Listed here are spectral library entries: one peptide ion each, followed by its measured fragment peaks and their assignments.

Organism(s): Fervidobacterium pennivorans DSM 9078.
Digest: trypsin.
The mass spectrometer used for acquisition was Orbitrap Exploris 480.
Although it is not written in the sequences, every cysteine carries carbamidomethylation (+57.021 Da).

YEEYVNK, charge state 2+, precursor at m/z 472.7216
120.081 11
129.066 1
129.102 100 y1-H2O
130.086 8 y1-NH3
136.076 64 immonium Y
143.118 2
145.097 2
147.044 3
147.113 14 y1
155.081 2
158.092 3
166.049 3
172.108 2
173.091 2
175.119 21
176.106 1
182.128 1
183.076 13
183.112 2
185.128 2
185.165 2
186.123 4
200.103 30
200.139 2
201.103 3
201.123 2
202.085 2
209.091 2
213.160 2
215.139 8
221.128 2
226.119 5
226.558 6
227.102 2
227.175 2
229.117 4
232.139 2
240.135 3
242.185 3
243.143 2 y2-H2O
244.128 5 y2-NH3
244.163 2
246.182 3
259.091 2
260.197 4
261.156 13 y2
265.118 19 a2
283.140 5
286.148 3
286.187 2
293.113 8 b2
299.173 3
301.151 4
303.214 3
328.186 2
333.188 5
360.225 5 y3
371.199 2
372.239 3
382.203 2
400.218 5
404.141 2 b3-H2O
416.298 5
422.156 4 b3
427.270 3
427.761 7
429.239 2
454.268 5
455.258 3
456.253 3
461.246 6
515.366 8
523.290 4 y4
529.256 2
529.794 2
532.284 12
534.267 2
587.313 5
634.312 2
642.344 2
644.409 19
645.388 13
651.349 2
651.852 2
652.329 7 y5
653.323 2
697.322 2
705.347 1
726.440 2
743.476 28
756.386 2
763.361 3 y6-H2O
774.408 16
776.401 1
781.370 4 y6
817.423 2
854.514 3
855.490 2
873.481 11
875.471 2
Chance of being right: 0.99

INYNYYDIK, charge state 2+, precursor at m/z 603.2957
120.081 12
122.028 4
129.066 10
129.102 27 y1-H2O
130.086 7 y1-NH3
133.043 19
136.076 64 immonium Y
141.066 15
141.102 7
143.118 5
147.112 24 y1
157.060 4
159.092 5
169.061 17
171.111 4
173.129 5
175.119 33
181.061 5
181.097 4
183.113 13
183.150 7
186.088 27
197.128 4
200.139 7 a2
201.125 8
207.114 4
211.108 14 b2-NH3
211.145 5
213.032 4
226.543 37
228.134 23 b2
244.073 7
245.077 14
246.181 7
248.070 11
249.159 4
250.120 11
251.102 6
255.111 6
255.146 10
256.094 5
258.091 7
260.198 22 y2
270.108 4
272.070 15
272.171 25
273.068 4
273.120 12
274.189 4
275.077 4
278.115 19
298.116 3
327.131 5
358.161 19
359.268 4
362.114 6
375.220 8 y3
385.250 5
386.151 5
392.158 5
404.122 6
434.218 7
441.173 8
442.164 10
475.709 4
514.245 7
531.270 100
538.290 5 y4
539.184 5
545.284 12
555.218 5
556.208 6
559.226 3
629.299 4
642.301 9
656.320 36
660.314 23
673.353 6
674.347 4
701.349 10 y5
711.334 6
753.332 5
756.356 4
757.340 11
771.343 14
774.353 47
788.376 10
815.405 11 y6
916.389 5
934.394 32
946.422 4
961.434 4 y7-NH3
978.461 19 y7
987.558 4
989.439 5
1021.413 44
1075.470 5 y8-NH3
1092.492 18 y8
1094.470 5
1146.430 11
Chance of being right: 0.99

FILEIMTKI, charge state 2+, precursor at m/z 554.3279
120.081 56 immonium F
129.102 25
136.075 13
159.091 9
175.120 4
190.934 3
215.138 3 int(LE-CO)
226.552 100
230.149 10 int(TK)
233.164 46 a2
243.133 11 int(LE)
260.196 7 y2
261.159 15 b2
273.677 3
356.218 9 int(ILE)
361.242 5 y3
492.281 6 y4
582.770 3
588.304 4
605.374 4 y5
716.401 3 y6-H2O
734.417 5 y6
807.390 4
847.493 18 y7
947.194 3
Chance of being right: 0.99